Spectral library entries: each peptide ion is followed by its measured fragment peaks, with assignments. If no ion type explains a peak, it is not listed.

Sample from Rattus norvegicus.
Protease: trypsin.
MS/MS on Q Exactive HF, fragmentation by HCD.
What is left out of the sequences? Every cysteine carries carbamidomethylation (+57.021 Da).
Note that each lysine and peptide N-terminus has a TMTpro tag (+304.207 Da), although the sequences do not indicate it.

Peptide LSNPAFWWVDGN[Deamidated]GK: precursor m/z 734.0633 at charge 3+
[120.081, 88.4] <imm(F)>
[159.092, 100.0] <imm(W)>
[305.214, 43.9] <tag ion>
[390.303, 9.7] <a1>
[418.298, 28.7] <b1>
[451.320, 85.0] <y1>
[505.330, 15.3] <b2>
[508.342, 35.5] <y2>
[591.379, 4.7] <a3>
[601.362, 6.2] <b3-H2O>
[619.373, 76.6] <b3>
[623.367, 4.6] <y3>
[680.390, 11.0] <y4>
[716.422, 9.9] <b4>
[759.469, 10.2] <a5>
[787.463, 36.1] <b5>
[795.416, 12.0] <y5>
[894.482, 5.8] <y6>
[906.536, 15.3] <a6>
[934.532, 30.2] <b6>
Confidence in the match: 99%

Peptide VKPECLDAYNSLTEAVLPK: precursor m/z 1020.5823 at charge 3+
[136.076, 2.7] <imm(Y)>
[201.087, 1.1] <int EA>
[202.082, 1.6] <int NS>
[215.139, 1.2] <int LT>
[231.097, 2.6] <int TE>
[274.690, 2.0] <y2++>
[278.114, 1.2] <int YN>
[300.155, 1.3] <int LDA>
[302.135, 5.2] <int TEA>
[305.214, 13.7] <tag ion>
[376.288, 4.4] <a1>
[387.133, 1.1] <int PEC>
[401.203, 1.4] <int TEAV>
[404.283, 11.0] <b1>
[418.796, 4.3] <b2++>
[451.320, 24.5] <y1>
[530.362, 2.3] <y2-H2O>
[531.844, 4.2] <b4++>
[548.373, 100.0] <y2>
[611.859, 6.2] <b5++>
[615.244, 1.7] <int PECLD>
[643.446, 1.9] <y3-H2O>
[661.457, 16.6] <y3>
[668.401, 4.2] <b6++>
[725.915, 33.3] <b7++>
[760.526, 3.7] <y4>
[760.933, 2.3] <y11-H2O++>
[761.433, 21.9] <b8++>
[808.589, 1.3] <a2>
[831.563, 2.5] <y5>
[836.585, 11.1] <b2>
[842.965, 9.4] <b9++>
[899.986, 13.1] <b10++>
[934.497, 6.6] <b11-H2O++>
[943.502, 7.9] <b11++>
[960.605, 1.1] <y6>
[991.039, 2.8] <b12-H2O++>
[1000.043, 1.4] <b12++>
[1041.563, 2.0] <b13-H2O++>
[1050.567, 1.5] <b13++>
[1450.824, 2.1] <b7>
[1521.854, 1.1] <b8>
Confidence in the match: 99%

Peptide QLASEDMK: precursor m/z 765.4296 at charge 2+
[305.214, 65.4] <tag ion>
[332.109, 3.3] <int SED>
[405.278, 28.6] <a1>
[433.273, 100.0] <b1>
[451.320, 61.5] <y1>
[518.362, 10.6] <a2>
[546.357, 40.5] <b2>
[582.361, 25.3] <y2>
[589.400, 6.0] <a3>
[617.394, 26.6] <b3>
[697.386, 12.7] <y3>
[704.427, 11.0] <b4>
[826.429, 7.4] <y4>
[833.468, 8.3] <b5>
[913.461, 11.1] <y5>
[948.496, 26.2] <b6>
[984.500, 7.5] <y6>
[1097.580, 6.5] <y7>
Confidence in the match: 99%

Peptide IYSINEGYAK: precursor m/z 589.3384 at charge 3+
[136.076, 100.0] <imm(Y)>
[169.061, 2.1] <int EG-H2O>
[173.129, 6.1] <int SI-CO>
[183.113, 1.5] <int SI-H2O>
[187.072, 1.6] <int EG>
[193.097, 10.9] <int GY-CO>
[201.124, 3.0] <int SI>
[216.098, 5.6] <int NE-CO>
[221.092, 3.4] <int GY>
[226.082, 15.6] <int NE-H2O>
[228.134, 4.9] <int IN>
[233.092, 1.0] <int YS-H2O>
[244.093, 18.8] <int NE>
[251.103, 1.4] <int YS>
[283.104, 3.6] <int NEG-H2O>
[301.114, 5.5] <int NEG>
[305.214, 24.7] <tag ion>
[315.167, 1.1] <int SIN>
[334.701, 1.9] <y3-NH3++>
[390.304, 24.0] <a1>
[418.299, 63.2] <b1>
[451.320, 52.9] <y1>
[505.331, 1.7] <y2-NH3>
[522.358, 61.7] <y2>
[553.368, 4.9] <a2>
[581.362, 39.1] <b2>
[640.400, 9.1] <a3>
[650.384, 37.4] <b3-H2O>
[668.394, 65.1] <b3>
[685.421, 8.3] <y3>
[742.443, 10.6] <y4>
[753.485, 6.6] <a4>
[763.468, 9.6] <b4-H2O>
[781.479, 13.4] <b4>
[867.528, 2.1] <a5>
[871.486, 1.3] <y5>
[895.522, 9.4] <b5>
[1024.563, 1.5] <b6>
[1064.559, 2.7] <b7-NH3>
[1081.585, 3.3] <b7>
Confidence in the match: 99%